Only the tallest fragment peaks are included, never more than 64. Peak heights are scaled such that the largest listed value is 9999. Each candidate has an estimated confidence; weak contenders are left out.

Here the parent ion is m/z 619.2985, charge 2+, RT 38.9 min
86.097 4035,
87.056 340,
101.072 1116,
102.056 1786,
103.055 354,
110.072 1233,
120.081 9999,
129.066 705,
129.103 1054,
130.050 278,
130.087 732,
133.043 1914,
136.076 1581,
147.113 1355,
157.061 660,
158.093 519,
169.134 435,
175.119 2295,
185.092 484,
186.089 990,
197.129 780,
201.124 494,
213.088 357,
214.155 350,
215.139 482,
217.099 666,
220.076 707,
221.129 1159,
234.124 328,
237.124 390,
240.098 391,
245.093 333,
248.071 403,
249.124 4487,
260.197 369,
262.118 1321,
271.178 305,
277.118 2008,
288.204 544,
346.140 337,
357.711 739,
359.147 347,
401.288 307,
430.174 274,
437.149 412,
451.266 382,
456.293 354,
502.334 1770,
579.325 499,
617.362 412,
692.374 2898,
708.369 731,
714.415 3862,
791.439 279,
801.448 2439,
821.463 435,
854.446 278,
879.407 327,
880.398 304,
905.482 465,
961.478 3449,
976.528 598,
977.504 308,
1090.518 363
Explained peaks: y1 +R 175.119 | y2 +L 288.204 | y3 +I 401.288 | y4 +T 502.334 | y5 +D 617.362 | y6 +P 714.415 | y6(2+) 357.711 | y7 +S 801.448 | y8 +C[Carbamidomethyl] 961.478 | y9 +E 1090.518 | b2 +FE 277.118 | b3 +C[Carbamidomethyl] 437.149 | y1-NH3 158.093 | y2-NH3 271.178 | a2 249.124 | internal SP 185.092 | internal TI-H2O 197.129 | internal PD 213.088 | internal TI 215.139 | internal C[Carbamidomethyl]S-CO 220.076 | internal C[Carbamidomethyl]S 248.071 | immonium L/I 86.097 | immonium E 102.056 | immonium F 120.081 | immonium C(cam) 133.043
Best candidate: FEC[Carbamidomethyl]SPDTILR (99%)
Theoretical neutral mass: 1236.5809 Da
Error: +1.3 ppm
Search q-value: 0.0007
Specificity: one end was not made by the enzyme

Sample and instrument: Enzymatic digestion was performed using trypsin. Fragmentation type: HCD.